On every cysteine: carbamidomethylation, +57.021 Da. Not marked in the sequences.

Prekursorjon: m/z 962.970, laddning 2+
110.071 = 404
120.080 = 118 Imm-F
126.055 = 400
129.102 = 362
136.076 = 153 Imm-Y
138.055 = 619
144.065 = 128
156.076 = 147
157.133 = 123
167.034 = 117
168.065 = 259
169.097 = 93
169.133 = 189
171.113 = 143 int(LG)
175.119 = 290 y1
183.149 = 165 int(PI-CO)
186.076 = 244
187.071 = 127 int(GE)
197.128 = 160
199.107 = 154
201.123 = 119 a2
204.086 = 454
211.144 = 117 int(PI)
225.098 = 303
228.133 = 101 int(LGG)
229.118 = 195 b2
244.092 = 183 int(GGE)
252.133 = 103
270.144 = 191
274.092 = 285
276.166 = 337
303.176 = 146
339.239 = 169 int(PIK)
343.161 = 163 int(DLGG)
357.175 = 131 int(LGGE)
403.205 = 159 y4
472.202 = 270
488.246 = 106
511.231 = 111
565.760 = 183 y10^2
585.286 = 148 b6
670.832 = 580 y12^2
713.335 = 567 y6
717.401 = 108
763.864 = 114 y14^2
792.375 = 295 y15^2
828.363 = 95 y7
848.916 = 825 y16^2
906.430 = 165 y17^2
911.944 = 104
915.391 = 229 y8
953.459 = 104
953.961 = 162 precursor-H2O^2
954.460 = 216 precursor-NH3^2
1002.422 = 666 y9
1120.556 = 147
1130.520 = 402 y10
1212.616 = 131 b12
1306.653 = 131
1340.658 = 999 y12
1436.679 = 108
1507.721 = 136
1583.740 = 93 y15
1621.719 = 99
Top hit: IDLGGEPIKSSDYFGNGR
Confidence: 99%
Chemical formula: C84H129N23O29 | Explained intensity: 55% | Neutral mass: 1923.925 Da

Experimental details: organism=Homo sapiens. Acquired with HCD fragmentation.